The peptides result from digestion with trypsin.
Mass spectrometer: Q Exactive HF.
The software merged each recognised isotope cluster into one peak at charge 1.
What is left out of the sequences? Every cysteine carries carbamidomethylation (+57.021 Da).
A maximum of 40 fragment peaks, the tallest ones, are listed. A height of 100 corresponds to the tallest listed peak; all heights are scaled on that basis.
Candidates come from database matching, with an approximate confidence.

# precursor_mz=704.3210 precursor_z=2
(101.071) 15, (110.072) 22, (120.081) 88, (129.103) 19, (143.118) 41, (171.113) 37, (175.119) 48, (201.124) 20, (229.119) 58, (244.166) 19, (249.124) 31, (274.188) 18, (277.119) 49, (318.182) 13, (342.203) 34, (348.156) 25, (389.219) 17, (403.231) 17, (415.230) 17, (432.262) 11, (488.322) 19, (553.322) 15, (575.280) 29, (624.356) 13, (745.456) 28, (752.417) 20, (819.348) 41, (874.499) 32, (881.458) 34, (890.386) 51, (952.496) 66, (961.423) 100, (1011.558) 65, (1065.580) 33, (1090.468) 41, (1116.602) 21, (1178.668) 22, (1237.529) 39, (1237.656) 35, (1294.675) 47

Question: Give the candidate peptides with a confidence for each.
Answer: AVFEAADEGDEVR, almost certain

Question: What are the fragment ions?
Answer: 120.081 imm(F), 143.118 a2, 171.113 b2, 175.119 y1, 201.124 internal EV-CO, 229.119 internal EV, 249.124 internal FE-CO, 274.188 y2, 277.119 internal FE, 318.182 b3, 348.156 internal FEA, 403.231 y3, 575.280 y5, 819.348 y7, 890.386 b9, 961.423 y9, 1090.468 y10, 1237.529 y11

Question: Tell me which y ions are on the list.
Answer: y1, y2, y3, y5, y7, y9, y10 and y11.

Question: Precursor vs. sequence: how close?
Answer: The m/z calculates to 704.3230, so the error is -2.8 ppm.